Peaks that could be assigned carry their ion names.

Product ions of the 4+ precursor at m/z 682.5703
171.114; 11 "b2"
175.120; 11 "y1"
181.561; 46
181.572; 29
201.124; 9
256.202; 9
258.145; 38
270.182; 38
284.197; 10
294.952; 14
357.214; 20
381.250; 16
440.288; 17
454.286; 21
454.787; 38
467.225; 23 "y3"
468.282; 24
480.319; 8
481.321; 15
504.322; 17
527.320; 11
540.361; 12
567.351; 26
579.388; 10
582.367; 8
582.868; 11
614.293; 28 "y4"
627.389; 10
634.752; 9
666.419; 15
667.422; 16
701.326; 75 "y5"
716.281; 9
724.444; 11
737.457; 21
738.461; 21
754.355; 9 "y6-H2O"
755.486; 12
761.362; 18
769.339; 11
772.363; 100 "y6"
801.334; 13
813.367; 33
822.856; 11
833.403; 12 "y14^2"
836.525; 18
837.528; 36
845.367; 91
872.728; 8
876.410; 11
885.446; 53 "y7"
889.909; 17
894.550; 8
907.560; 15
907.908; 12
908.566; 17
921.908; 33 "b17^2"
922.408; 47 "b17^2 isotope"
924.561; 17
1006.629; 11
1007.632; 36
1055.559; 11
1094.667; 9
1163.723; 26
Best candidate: LGEM(+15.99)PADQGFPAY(+79.97)LGAKLASFYER
Confidence in the match: fairly confident, 90%
Mods: oxidation on M4 and phosphorylation on Y13 | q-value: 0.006 | Protein's organism: Saccharomyces cerevisiae | Neutral mass: 2726.252 Da | Order taken from the database: L1-G2, E3-F10, P11-K17, Y22-E23

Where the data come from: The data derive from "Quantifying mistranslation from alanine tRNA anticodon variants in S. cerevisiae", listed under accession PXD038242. Sample species: Saccharomyces cerevisiae. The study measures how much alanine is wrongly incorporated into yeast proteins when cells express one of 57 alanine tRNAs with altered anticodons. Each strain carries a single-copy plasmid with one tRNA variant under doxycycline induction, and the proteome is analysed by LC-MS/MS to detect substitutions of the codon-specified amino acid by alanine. Sample conditions: material: cells; medium: medium lacking leucine and uracil. The peptides result from digestion with trypsin. The mass spectrometer used was Orbitrap Eclipse, with HCD as the fragmentation method.